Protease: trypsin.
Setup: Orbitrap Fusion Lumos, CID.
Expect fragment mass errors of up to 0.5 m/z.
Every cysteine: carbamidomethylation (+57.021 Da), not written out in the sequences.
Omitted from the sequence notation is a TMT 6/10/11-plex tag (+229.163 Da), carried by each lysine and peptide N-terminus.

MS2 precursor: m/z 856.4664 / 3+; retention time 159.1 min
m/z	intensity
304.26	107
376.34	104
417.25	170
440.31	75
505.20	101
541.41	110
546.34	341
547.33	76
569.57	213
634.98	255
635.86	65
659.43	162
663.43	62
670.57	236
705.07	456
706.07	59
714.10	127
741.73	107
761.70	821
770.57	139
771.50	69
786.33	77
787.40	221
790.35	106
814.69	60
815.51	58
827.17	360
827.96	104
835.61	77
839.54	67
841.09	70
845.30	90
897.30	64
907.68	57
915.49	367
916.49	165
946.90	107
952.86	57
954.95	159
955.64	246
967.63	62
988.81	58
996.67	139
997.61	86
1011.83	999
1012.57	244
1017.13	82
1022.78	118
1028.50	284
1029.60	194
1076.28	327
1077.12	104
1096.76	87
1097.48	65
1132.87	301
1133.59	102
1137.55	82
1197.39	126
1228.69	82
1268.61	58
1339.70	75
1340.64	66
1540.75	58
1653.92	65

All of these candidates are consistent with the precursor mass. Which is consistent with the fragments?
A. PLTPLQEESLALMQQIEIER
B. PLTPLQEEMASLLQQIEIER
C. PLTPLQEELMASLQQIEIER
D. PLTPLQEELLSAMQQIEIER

Chosen: B (PLTPLQEEMASLLQQIEIER). How many b and y ions match? 10 for A, 14 for B, 11 for C and 10 for D.

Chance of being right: 99%
Fragment annotation:
304.26 y2+
376.34 b5++
417.25 y3+
440.31 b2+
541.41 b3+
546.34 y4+
547.33 y4+ isotope
569.57 b8++
634.98 b9++
659.43 y5+
670.57 b10++
705.07 b11-H2O++
714.10 b11++
761.70 b12-H2O++
770.57 b12++
787.40 y6+
827.17 b13++
845.30 y14++
915.49 y7+
916.49 y7+ isotope
954.95 b15++
1011.83 b16++
1028.50 y8+
1029.60 y8+ isotope
1076.28 b17++
1132.87 b18++
1137.55 b8+
1197.39 b19++
1228.69 y10+
1268.61 b9+
1339.70 b10+
1340.64 b10+ isotope